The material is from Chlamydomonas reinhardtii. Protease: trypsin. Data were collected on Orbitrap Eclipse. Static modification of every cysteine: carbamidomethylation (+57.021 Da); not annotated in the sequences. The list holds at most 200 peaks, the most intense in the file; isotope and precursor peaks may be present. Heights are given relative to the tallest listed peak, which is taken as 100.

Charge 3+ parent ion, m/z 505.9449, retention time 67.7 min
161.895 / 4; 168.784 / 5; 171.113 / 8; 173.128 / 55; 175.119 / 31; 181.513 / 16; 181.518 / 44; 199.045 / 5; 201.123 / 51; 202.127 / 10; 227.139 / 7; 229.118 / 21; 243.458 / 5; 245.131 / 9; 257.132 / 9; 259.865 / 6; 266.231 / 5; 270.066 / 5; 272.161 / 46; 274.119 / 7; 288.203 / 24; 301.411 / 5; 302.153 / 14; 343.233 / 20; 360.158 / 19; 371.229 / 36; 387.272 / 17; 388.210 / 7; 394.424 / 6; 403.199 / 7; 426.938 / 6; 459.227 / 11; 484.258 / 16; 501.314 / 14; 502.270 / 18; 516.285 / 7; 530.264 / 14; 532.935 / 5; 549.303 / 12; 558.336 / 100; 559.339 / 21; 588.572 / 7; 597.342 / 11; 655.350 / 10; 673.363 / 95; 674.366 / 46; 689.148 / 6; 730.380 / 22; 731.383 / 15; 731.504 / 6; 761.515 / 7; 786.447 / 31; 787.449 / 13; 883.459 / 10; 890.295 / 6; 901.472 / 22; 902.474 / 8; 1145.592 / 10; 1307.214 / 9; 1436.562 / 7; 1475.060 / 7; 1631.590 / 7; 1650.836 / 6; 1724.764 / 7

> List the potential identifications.
TVAVMLDLDGNVLR
Conf.: firm
Could also be: none

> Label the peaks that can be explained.
VA internal (171.113), a2+ (173.128), y1+ (175.119), b2+ (201.123), b2+ M+1 (202.127), LD internal (229.118), ML internal (245.131), b3+ (272.161), y2+ (288.203), AVM internal (302.153), a4+ (343.233), MLD internal (360.158), b4+ (371.229), y3+ (387.272), VMLD internal (459.227), b5-H2O+ (484.258), y4+ (501.314), b5+ (502.270), y5+ (558.336), y5+ M+1 (559.339), b6-H2O+ (597.342), y6-H2O+ (655.350), y6+ (673.363), y6+ M+1 (674.366), b7+ (730.380), b7+ M+1 (731.383), y7+ (786.447), y7+ M+1 (787.449), y8-H2O+ (883.459), y8+ (901.472), y8+ M+1 (902.474), y10+ (1145.592)

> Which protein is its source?
Pyruvate kinase (CHLRE_05g234700v5, A0A2K3DST4), residues 1868 to 1881.

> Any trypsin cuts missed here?
Count: 0.

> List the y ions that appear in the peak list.
y1, y2, y3, y4, y5, y6, y7, y8 and y10.

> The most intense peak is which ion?
The ion at m/z 558.336 is y5+, corresponding to the last 5 residues (GNVLR), charge 1+.